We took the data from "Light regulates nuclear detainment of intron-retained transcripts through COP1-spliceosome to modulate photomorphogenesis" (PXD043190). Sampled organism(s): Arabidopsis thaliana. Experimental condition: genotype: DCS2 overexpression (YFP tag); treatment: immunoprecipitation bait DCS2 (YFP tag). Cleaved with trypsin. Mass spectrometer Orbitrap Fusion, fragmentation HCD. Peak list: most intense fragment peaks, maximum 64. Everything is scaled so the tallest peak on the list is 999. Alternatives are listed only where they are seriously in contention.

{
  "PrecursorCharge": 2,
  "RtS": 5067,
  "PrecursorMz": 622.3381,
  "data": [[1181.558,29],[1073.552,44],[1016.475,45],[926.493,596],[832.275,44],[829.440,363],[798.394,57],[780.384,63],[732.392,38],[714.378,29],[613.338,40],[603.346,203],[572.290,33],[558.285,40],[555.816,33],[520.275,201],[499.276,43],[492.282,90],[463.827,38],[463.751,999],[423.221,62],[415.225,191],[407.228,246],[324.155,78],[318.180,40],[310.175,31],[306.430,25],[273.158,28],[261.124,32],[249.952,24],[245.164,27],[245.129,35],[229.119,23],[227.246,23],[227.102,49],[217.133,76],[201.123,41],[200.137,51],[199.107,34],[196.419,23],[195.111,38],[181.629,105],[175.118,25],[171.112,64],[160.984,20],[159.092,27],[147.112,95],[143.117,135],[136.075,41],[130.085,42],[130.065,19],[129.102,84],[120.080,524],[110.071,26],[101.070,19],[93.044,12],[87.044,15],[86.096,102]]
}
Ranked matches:
  GLFPPEPVPYK 0.99
Mods: none
Calculated mass: 1242.6649 Da
Precursor mass error: -2.6 ppm
Explained intensity: 81%
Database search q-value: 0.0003
Measured neutral mass: 1242.662 Da
Peaks accounted for: 147.112 y(1)+, 310.175 y(2)+, 407.228 y(3)+, 603.346 y(5)+, 732.392 y(6)+, 829.440 y(7)+, 415.225 y(7)++, 926.493 y(8)+, 463.751 y(8)++, 1073.552 y(9)+, 171.112 b(2)+, 318.180 b(3)+, 129.102 y(1)-H2O+, 130.085 y(1)-NH3+, 714.378 y(6)-H2O+, 143.117 a(2)+, 613.338 precursor-H2O++, 195.111 internal PP, 199.107 internal PE-CO, 217.133 internal FP-CO, 227.102 internal PE, 245.129 internal FP, 261.124 internal PY, 324.155 internal PPE, 423.221 internal PEPV, 520.275 internal PPEPV, 86.096 Imm-L/I, 120.080 Imm-F, 136.075 Imm-Y